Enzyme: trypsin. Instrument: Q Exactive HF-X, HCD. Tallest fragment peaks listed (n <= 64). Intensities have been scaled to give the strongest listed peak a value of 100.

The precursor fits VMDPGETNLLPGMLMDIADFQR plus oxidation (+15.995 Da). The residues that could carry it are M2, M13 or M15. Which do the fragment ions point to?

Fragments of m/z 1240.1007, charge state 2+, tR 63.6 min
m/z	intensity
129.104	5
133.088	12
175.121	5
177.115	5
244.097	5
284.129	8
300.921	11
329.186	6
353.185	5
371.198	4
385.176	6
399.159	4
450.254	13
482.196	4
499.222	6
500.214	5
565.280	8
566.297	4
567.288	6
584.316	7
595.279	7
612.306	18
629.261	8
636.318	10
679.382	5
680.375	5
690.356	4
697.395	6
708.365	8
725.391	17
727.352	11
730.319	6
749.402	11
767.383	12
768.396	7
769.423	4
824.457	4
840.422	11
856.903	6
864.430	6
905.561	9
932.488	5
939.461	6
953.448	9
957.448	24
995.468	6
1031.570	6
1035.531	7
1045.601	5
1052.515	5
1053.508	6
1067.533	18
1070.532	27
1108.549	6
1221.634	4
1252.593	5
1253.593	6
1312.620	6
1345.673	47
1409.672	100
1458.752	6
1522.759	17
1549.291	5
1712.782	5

y(8) at 995.468 and y(9) at 1108.549 will fit M13 but will not fit M15. Ion evidence (b(9) at 957.448, b(10) at 1070.532 and y(12) at 1409.672) fits M13, not M2. The answer is M13, corresponding to VMDPGETNLLPGM[Oxidation]LMDIADFQR.

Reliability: high
Peak labels: 175.121 y(1); 284.129 PGE internal; 329.186 TNL internal; 385.176 PGET internal; 399.159 DPGE internal; 450.254 y(3); 499.222 PGETN internal; 565.280 y(4); 612.306 PGETNL internal; 629.261 b(6); 636.318 y(5); 730.319 b(7); 749.402 y(6); 864.430 y(7); 957.448 b(9); 995.468 y(8); 1035.531 y(19)-64^2; 1052.515 b(10)-18; 1053.508 b(10)-17; 1067.533 y(19)^2; 1070.532 b(10); 1108.549 y(9); 1312.620 y(11); 1345.673 y(12)-64; 1409.672 y(12); 1458.752 y(13)-64; 1522.759 y(13); 1712.782 b(16)-18